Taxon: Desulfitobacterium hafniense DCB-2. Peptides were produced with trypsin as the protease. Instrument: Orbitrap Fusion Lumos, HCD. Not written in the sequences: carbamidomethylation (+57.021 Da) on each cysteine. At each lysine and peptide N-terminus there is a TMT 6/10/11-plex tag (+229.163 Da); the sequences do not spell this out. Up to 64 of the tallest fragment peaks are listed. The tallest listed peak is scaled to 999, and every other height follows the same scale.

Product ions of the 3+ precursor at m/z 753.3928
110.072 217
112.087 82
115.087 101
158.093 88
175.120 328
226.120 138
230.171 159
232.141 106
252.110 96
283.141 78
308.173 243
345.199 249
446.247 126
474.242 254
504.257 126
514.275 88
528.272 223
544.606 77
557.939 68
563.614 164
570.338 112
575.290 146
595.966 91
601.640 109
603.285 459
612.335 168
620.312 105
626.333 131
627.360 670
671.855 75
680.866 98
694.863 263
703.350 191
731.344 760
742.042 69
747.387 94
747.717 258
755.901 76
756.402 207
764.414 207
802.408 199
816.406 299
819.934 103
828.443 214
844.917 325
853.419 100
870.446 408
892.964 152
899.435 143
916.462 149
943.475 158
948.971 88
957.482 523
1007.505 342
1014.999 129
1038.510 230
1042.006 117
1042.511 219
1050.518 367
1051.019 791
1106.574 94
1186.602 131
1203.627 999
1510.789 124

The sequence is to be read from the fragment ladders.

The precursor is at m/z 753.3928, its charge is 3+, and its neutral mass is 2257.157 Da.

y-ion ladder, read starting at the C-terminus, from H2O plus a proton (19.018):
y1 175.120: +156.102 = R
y2 232.141: +57.021 = G
y? 570.338: +338.197 = residues left unassigned
y? 627.360: +57.022 = G
y? 756.402: +129.042 = E
y? 870.446: +114.044 = N
y? 1007.505: +137.059 = H
y? 1106.574: +99.069 = V
y? 1203.627: +97.053 = P
MH+ exceeds the last y ion by 1054.54, corresponding to residues left unassigned

For the b series, read from the N-terminus and start from a proton (1.007):
b1 345.199: +344.192 = D with the terminal +229.16
b2 474.242: +129.043 = E
b3 603.285: +129.043 = E
b4 731.344: +128.059 = Q
b6 899.435: +168.091 = a gap that may be A + P (this step gives no order)

From b 899.435, y 1203.627 and the neutral mass: 156.11 = R

These singly charged ions give only part of the sequence: DEEQ[gap 168.091]RPVHNEG[gap 338.197]GR.

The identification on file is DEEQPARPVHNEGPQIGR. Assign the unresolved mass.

PA accounts for the 168.091 gap (calc. 168.090).
PQI accounts for the 338.197 gap (calc. 338.195).
Calculated mass 2257.140 Da; observed 2257.157 Da.

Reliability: 99%
Assignments:
1203.627,y11
731.344,b4
627.360,y6
957.482,b15^2+
603.285,b3
870.446,y8
1007.505,y9
175.120,y1
844.917,b13^2+
816.406,b12^2+
694.863,b10^2+
747.717,precursor-NH3^3+
474.242,b2
345.199,b1
1038.510,b7-NH3
528.272,b7^2+
110.072,imm H
828.443,y15^2+
764.414,y14^2+
756.402,y7
703.350,a4
230.171,cleaved tag
892.964,y16^2+
575.290,a3
899.435,b6
226.120,int(QP)
626.333,b9^2+
1186.602,y11-NH3
446.247,a2
504.257,y9^2+
1510.789,y14-NH3
570.338,y5
232.141,y2
819.934,y15-NH3^2+
853.419,y8-NH3
252.110,int(HN)
747.387,precursor-H2O^3+
1106.574,y10
158.093,y1-NH3
112.087,imm R-NH3
283.141,int(GPQ)
755.901,y14-NH3^2+
671.855,y12-NH3^2+